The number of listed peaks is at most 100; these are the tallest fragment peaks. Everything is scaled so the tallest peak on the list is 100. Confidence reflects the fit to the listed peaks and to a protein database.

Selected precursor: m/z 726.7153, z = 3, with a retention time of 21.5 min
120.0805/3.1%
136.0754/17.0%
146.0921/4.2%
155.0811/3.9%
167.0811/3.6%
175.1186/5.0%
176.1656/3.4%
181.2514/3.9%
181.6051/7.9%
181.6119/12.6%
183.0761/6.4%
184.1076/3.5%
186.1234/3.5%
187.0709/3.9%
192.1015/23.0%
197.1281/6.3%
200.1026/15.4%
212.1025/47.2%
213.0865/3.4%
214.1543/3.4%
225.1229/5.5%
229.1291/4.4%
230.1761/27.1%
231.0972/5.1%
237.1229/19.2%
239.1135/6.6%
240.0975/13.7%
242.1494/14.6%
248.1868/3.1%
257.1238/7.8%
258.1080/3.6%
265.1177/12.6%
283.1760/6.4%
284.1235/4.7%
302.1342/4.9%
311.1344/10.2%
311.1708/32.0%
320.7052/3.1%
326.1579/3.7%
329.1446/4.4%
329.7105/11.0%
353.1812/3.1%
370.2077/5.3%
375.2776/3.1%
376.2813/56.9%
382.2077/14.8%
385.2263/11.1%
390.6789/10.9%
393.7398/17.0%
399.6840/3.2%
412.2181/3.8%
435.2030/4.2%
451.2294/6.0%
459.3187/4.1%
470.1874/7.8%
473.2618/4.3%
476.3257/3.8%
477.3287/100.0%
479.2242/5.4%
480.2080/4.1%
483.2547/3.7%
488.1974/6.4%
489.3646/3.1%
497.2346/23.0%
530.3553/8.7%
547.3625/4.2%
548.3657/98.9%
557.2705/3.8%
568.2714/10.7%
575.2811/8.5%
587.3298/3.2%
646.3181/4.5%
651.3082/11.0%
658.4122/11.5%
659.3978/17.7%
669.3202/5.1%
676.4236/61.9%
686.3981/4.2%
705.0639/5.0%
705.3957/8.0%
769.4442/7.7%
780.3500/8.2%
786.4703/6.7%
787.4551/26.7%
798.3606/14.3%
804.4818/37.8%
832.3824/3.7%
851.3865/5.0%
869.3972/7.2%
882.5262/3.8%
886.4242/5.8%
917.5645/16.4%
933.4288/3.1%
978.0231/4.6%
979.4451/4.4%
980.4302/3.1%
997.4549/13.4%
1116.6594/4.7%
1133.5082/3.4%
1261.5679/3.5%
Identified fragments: imm Y 136.08, int PN-CO 184.11, int AD 187.07, int AQ 200.10, int PN 212.10, int TE-H2O 213.09, int QI-CO 214.15, int QQ-CO 229.13, int TE 231.10, a2 237.12, int QI 242.15, int QQ 257.12, int ADA 258.11, b2 265.12, int ATE-H2O 284.12, int ATE 302.13, int EAQ-H2O 311.13, int PNV 311.17, int EAQ 329.14, y4-H2O++ 329.71, int QIQ 370.21, y1 376.28, int PNVA 382.21, y5-H2O++ 393.74, int TPNV 412.22, y2-H2O 459.32, y2 477.33, int PNVAD 497.23, y3-H2O 530.36, y3 548.37, b5-H2O 557.27, int PNVADA 568.27, b5 575.28, b6 646.32, y4-H2O 658.41, y4-NH3 659.40, y4 676.42, y5-H2O 786.47, y5-NH3 787.46, y5 804.48, b8 832.38, y6 917.56, b9 933.43, y8 1116.66, b11 1133.51, b12 1261.57
Proposed peptide: YTPNVADATEAQIQQATK[TMT6plex] (near certain)
Mods: a TMT 6/10/11-plex tag on K18
Elemental formula: C91[13C]4H153N24[15N]O33
Explained intensity: 69%
Backbone bonds with an ion: 13 of 17

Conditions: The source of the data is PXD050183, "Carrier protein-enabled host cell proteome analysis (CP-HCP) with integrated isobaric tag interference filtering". The analysed material came from Escherichia coli. Digest: trypsin. These are HCD spectra acquired on Orbitrap Fusion.